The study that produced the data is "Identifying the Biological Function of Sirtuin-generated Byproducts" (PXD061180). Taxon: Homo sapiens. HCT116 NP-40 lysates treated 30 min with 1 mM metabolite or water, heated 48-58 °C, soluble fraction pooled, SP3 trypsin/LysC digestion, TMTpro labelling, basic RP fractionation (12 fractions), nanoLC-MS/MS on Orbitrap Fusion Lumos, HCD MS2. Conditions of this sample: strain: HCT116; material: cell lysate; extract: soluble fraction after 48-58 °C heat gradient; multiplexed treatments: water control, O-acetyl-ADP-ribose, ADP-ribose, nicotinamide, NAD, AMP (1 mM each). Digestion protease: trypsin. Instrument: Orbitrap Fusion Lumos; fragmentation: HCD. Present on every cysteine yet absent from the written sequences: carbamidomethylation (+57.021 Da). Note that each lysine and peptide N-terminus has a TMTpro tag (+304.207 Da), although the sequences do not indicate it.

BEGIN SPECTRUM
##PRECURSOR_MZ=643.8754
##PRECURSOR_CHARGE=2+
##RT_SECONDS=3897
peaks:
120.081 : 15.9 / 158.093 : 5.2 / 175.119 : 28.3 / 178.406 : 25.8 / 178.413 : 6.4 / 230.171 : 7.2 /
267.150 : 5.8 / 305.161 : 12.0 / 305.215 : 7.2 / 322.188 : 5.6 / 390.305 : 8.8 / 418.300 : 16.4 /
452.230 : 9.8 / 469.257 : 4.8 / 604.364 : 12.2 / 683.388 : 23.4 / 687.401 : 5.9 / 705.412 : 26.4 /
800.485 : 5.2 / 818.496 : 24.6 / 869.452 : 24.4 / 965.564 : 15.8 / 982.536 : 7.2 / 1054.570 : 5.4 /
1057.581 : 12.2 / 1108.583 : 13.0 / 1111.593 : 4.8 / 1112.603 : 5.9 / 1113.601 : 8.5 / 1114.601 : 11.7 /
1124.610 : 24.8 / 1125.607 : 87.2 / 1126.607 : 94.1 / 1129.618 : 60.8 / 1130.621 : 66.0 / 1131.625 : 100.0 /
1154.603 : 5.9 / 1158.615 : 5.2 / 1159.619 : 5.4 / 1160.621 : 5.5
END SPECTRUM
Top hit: IGETIFFR
P(correct): 0.99
Precursor mass error: +0.6 ppm; Bond coverage: 6 of 7; Protein: NADH-cytochrome b5 reductase 2 (CYB5R2, Q6BCY4); Species: Homo sapiens; Observed mass: 1285.736 Da; Order not fixed by the main ion series: G2-E3
Ion assignments: 120.081: immonium F | 158.093: y1-NH3 | 175.119: y1 | 305.161: y2-NH3 | 305.215: whole tag | 322.188: y2 | 390.305: a1 | 418.300: b1 | 452.230: y3-NH3 | 469.257: y3 | 604.364: b3 | 683.388: y5 | 687.401: b4-H2O | 705.412: b4 | 800.485: b5-H2O | 818.496: b5 | 869.452: y7 | 965.564: b6